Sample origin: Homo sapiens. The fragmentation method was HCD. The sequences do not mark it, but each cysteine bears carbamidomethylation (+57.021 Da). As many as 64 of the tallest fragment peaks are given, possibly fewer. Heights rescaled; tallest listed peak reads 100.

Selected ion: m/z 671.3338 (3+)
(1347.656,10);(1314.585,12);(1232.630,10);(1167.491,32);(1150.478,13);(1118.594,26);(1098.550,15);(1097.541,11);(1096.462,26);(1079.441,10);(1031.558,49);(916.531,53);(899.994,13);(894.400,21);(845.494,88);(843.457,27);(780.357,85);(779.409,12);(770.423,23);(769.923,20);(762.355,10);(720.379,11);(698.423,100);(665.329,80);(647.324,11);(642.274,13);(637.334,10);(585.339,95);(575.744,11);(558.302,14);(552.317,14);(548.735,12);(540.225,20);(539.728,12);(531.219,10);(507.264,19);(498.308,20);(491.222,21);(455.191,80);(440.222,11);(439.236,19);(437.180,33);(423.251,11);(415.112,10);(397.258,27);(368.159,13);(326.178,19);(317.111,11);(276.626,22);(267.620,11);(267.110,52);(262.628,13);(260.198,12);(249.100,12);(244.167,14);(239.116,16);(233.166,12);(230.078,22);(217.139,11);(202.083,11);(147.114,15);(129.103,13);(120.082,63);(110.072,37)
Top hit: HETSPLDNSDAFLSTHLK - very strong, 99%
Elemental formula: C87H134N24O31; Calculated mass: 2010.9647 Da; Intensity explained: 81%; Bonds covered: 16 of 17; Protein match: C3a anaphylatoxin chemotactic receptor (C3AR1, Q16581); Residues: 278-295; Observed mass: 2010.980 Da; Order taken from the database: H1-E2
Peak identities:
y1 +K: 147.114
y2 +L: 260.198
y3 +H: 397.258
y4 +T: 498.308
y5 +S: 585.339
y6 +L: 698.423
y7 +F: 845.494
y7^2: 423.251
y8 +A: 916.531
y9 +D: 1031.558
y10 +S: 1118.594
y11 +N: 1232.630
y12 +D: 1347.656
y14^2 +PL: 779.409
b2 +HE: 267.110
b3 +T: 368.159
b4 +S: 455.191
b5^2 +P: 276.626
b6 +L: 665.329
b7 +D: 780.357
b8 +N: 894.400
b9^2 +S: 491.222
b10 +D: 1096.462
b10^2: 548.735
b11 +A: 1167.491
y1-18: 129.103
b2-18: 249.100
b4-18: 437.180
b5-18^2: 267.620
b6-18: 647.324
b10-17: 1079.441
b10-18^2: 539.728
b10-17^2: 540.225
b11-17: 1150.478
b11-17^2: 575.744
a2: 239.116
a6: 637.334
internal NS: 202.083
internal DN: 230.078
internal DNS: 317.111
internal PLDNSD: 642.274
immonium H: 110.072
immonium F: 120.082